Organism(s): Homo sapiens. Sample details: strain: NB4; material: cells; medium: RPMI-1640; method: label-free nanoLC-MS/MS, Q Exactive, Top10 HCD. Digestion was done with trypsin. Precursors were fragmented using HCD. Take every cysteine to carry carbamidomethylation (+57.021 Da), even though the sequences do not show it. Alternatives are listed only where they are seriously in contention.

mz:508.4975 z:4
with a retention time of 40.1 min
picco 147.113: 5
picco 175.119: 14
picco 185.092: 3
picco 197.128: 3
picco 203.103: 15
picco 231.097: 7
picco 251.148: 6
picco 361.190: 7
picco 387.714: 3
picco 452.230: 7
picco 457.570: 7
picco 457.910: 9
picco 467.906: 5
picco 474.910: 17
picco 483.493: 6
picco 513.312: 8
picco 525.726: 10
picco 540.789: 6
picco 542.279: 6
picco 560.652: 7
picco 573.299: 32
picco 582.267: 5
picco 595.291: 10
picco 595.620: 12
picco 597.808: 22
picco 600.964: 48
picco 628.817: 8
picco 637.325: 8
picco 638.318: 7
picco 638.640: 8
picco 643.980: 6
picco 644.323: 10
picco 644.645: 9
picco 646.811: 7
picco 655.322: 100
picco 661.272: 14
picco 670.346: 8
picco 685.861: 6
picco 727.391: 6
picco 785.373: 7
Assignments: 175.119 [y1], 387.714 [y6 2+], 452.230 [y7 2+], 573.299 [y9 2+], 637.325 [y10 2+], 685.861 [y11 2+], 457.570 [y11 3+], 600.964 [y14 3+], 643.980 [y15 3+], 231.097 [b2], 661.272 [b5], 628.817 [y10-NH3 2+], 203.103 [a2]
Candidate sequences:
1. TECRNPQELESIRQDR (99%)
Modified residues: only the fixed ones
Elemental formula: C80H135N29O31S
Intensity explained: 36%
Bonds covered: 8 of 15
Source protein: Protein fem-1 homolog B (FEM1B, Q9UK73)
Residues: 306-321
Neutral mass: 2029.961 Da